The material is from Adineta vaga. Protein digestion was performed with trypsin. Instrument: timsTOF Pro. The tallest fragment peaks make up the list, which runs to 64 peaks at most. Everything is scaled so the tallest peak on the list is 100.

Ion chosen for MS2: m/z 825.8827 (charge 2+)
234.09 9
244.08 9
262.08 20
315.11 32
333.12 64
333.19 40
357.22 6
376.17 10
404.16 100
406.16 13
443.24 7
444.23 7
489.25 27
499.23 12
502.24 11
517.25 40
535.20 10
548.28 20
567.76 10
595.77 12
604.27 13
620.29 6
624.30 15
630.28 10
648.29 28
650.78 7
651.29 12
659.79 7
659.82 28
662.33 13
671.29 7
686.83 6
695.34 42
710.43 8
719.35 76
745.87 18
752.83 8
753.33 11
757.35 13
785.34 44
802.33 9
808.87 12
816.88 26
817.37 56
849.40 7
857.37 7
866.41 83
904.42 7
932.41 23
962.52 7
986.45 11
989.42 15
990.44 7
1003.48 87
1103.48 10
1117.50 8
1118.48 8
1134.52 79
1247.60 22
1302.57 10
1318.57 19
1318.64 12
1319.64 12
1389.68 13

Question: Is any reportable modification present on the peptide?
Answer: Yes, this peptide carries carbamidomethylation on C1.

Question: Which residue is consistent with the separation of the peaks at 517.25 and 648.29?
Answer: The gap comes to 131.04. The residue that fits is methionine (M), residue mass 131.04.

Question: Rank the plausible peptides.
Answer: C(+57.02)TAAIMHFGNSQWK (99%)

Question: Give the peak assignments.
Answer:
333.19,y2+
548.28,y4+
662.33,y5+
719.35,y6+
866.41,y7+
1003.48,y8+
502.24,y8++
1134.52,y9+
567.76,y9++
1247.60,y10+
624.30,y10++
1318.64,y11+
659.82,y11++
1389.68,y12+
695.34,y12++
745.87,y13++
262.08,b2+
333.12,b3+
404.16,b4+
517.25,b5+
648.29,b6+
785.34,b7+
932.41,b8+
1103.48,b10+
1318.57,b12+
659.79,b12++
752.83,b13++
443.24,y3-H2O+
986.45,y8-NH3+
1117.50,y9-NH3+
686.83,y12-NH3++
244.08,b2-H2O+
315.11,b3-H2O+
499.23,b5-H2O+
630.28,b6-H2O+
650.78,b12-H2O++
234.09,a2+
376.17,a4+
489.25,a5+
620.29,a6+
757.35,a7+
904.42,a8+
816.88,precursor-H2O++
817.37,precursor-NH3++
753.33,b13++ 13C
1319.64,y11+ 13C